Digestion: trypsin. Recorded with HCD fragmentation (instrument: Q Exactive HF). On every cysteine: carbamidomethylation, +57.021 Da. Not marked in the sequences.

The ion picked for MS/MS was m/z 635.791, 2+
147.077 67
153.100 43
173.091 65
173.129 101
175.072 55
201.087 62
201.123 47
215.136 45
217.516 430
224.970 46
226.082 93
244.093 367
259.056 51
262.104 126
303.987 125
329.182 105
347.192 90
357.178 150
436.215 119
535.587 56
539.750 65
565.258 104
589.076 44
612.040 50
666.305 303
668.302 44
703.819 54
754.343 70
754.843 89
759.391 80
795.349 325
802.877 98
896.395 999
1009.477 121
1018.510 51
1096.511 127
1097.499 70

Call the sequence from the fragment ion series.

The precursor ion (m/z 635.791, charge 2+) has a neutral mass of 1269.567 Da.

y ladder (C-terminus first), start = water + proton (19.018):
y(n) 436.215: +417.197 = an unread stretch
y(n) 565.258: +129.043 = E
y(n) 666.305: +101.047 = T
y(n) 795.349: +129.044 = E
y(n) 896.395: +101.046 = T
y(n) 1009.477: +113.082 = L/I
y(n) 1096.511: +87.034 = S
Spacing between the final y ion and MH+: 174.06 = a gap consistent with S + S

b series, N-terminal residue first, counted from a proton (1.007):
b2 175.072: +174.065 = a gap consistent with S + S
b3 262.104: +87.032 = S

Combined: (174.065 Da)SLTETE(417.197 Da). These steps give only the mass of each gap. Read L as L or I.

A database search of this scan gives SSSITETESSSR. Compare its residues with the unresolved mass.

The gap of 174.065 is SS, calculated 174.064.
The gap of 417.197 is SSSR, calculated 417.197.
The peptide's calculated mass is 1269.568 Da.

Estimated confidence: 0.99
Ions assigned: a2 = 147.077, internal SI-CO = 173.129, b2 = 175.072, internal SI = 201.123, b3-H2O = 244.093, b3 = 262.104, b4-H2O = 357.178, y4 = 436.215, y10-H2O^2 = 539.750, y5 = 565.258, y6 = 666.305, y7 = 795.349, y8 = 896.395, y9 = 1009.477, y10 = 1096.511